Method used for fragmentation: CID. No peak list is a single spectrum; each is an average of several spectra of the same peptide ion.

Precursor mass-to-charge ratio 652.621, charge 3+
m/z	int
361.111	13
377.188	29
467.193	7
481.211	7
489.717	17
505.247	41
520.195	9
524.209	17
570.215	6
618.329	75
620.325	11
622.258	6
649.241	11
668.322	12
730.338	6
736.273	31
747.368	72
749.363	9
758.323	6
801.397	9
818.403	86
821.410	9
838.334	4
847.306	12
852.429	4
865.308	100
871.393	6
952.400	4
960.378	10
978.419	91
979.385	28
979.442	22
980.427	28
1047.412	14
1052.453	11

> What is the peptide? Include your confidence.
SPGYDTDEIC(cam)AELQAMR
Certainty: very strong
Close rivals: none in contention

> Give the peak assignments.
b8	865.308
parent++	978.419
y7	818.403
y5	618.329
y6	747.368
y4	505.247
b7	736.273
y3	377.188
y8++	489.717
internal C(cam)AE	361.111
b8-H2O	847.306
internal PGYDTD	649.241
b9-H2O	960.378
b5	520.195
y8-NH3++	481.211
y6-NH3	730.338

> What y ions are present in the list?
y3, y4, y5, y6, y7 and y8.

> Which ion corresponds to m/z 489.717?
The peak at m/z 489.717 is the ion y8++, which here means the last 8 residues (CAELQAMR), charge 2+.

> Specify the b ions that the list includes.
b5, b7 and b8.